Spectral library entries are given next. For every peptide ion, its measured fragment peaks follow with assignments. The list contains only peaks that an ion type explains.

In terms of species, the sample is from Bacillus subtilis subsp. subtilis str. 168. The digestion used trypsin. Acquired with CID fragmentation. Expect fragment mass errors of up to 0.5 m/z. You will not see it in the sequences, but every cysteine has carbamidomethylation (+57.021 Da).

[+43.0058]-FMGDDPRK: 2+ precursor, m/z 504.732
163.02 11 a1
190.95 20 b1
304.10 9 b2-H2O
322.01 9 b2
344.28 12 y6^2
400.28 100 y3
409.72 54 y7^2
495.54 70 parent-H2O^2
515.31 16 y4
630.40 8 y5
687.39 75 y6
688.41 8 y6 isotope
818.38 25 y7
Estimated probability: 85%